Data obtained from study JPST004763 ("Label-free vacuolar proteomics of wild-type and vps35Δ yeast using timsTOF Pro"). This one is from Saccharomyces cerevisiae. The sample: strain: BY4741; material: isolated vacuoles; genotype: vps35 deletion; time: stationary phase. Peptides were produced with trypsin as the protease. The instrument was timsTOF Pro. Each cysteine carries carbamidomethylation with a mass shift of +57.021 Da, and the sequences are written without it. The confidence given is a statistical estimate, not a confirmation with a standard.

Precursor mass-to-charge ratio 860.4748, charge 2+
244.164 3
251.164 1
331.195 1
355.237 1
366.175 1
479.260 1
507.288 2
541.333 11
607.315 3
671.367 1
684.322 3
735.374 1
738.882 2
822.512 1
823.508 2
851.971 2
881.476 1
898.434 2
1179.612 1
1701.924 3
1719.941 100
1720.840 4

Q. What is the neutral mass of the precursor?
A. 1718.935 Da, calculated as (m/z − 1.00728) × 2.

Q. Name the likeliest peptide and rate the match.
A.
1. HLDIQQYPAIPLSPK 0.99

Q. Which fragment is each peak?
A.
244.164: y2 +PK
331.195: y3 +S
541.333: y5 +PL
822.512: y8 +PAI
366.175: b3 +HLD
479.260: b4 +I
607.315: b5 +Q
735.374: b6 +Q
898.434: b7 +Y
1179.612: b10 +PAI
738.882: b13(2+) +PLS
1719.941: precursor